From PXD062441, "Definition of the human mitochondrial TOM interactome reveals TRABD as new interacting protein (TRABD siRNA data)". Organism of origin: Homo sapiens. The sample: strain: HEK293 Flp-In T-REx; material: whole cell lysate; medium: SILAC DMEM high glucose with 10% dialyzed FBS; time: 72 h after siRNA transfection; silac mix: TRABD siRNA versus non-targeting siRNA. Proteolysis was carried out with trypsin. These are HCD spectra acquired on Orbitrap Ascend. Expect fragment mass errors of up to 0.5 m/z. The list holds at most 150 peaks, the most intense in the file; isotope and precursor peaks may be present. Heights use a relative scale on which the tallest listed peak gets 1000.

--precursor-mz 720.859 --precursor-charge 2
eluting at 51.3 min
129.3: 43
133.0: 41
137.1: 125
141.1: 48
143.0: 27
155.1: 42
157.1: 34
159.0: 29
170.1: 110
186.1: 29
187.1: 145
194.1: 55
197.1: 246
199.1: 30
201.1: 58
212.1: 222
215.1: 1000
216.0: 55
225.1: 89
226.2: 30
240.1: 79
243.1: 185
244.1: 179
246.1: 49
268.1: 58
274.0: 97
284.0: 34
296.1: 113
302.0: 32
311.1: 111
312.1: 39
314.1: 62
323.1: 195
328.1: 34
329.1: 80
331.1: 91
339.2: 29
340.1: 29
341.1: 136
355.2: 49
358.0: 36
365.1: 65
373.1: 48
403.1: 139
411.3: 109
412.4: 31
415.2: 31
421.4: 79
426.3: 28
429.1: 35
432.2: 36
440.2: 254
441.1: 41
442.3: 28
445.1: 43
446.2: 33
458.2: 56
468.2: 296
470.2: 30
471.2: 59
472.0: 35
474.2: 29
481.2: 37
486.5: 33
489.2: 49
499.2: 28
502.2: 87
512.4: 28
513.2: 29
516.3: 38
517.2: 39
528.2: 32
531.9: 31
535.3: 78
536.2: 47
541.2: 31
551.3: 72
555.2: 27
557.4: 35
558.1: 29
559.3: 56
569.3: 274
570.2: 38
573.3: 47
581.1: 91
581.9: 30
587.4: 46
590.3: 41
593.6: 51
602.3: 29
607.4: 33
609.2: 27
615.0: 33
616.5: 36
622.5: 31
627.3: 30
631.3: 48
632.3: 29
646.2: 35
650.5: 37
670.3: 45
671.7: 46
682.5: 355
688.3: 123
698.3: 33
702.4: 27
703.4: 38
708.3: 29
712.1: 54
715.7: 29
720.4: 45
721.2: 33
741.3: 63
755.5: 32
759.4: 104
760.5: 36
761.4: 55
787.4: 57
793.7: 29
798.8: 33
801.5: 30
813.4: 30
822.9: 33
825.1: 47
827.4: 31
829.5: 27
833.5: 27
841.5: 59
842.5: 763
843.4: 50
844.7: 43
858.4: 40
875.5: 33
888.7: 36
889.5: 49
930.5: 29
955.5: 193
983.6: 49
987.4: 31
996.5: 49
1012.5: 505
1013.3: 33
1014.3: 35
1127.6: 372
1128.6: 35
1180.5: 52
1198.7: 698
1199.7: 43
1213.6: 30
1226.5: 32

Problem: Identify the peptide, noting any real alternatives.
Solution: EIADGLC[Carbamidomethyl]LEVEGK[Label:13C(6)15N(2)]
Conf.: 99%

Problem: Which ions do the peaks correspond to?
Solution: 155.1 y1; 212.1 y2; 341.1 y3; 440.2 y4; 569.3 y5; 682.5 y6; 842.5 y7; 955.5 y8; 1012.5 y9; 1127.6 y10; 1198.7 y11; 243.1 b2; 314.1 b3; 759.4 b7; 137.1 y1-H2O; 551.3 y5-H2O; 225.1 b2-H2O; 296.1 b3-H2O; 411.3 b4-H2O; 468.2 b5-H2O; 741.3 b7-H2O; 215.1 a2; 412.4 b4-H2O iso1; 441.1 y4 iso1; 570.2 y5 iso1; 760.5 b7 iso1; 843.4 y7 iso1; 1128.6 y10 iso1; 1199.7 y11 iso1

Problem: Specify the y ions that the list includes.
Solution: y1, y2, y3, y4, y5, y6, y7, y8, y9, y10 and y11.

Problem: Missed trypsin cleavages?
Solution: No, none.

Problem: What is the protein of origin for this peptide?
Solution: Translationally-controlled tumor protein (TPT1, P13693), residues 22 to 34.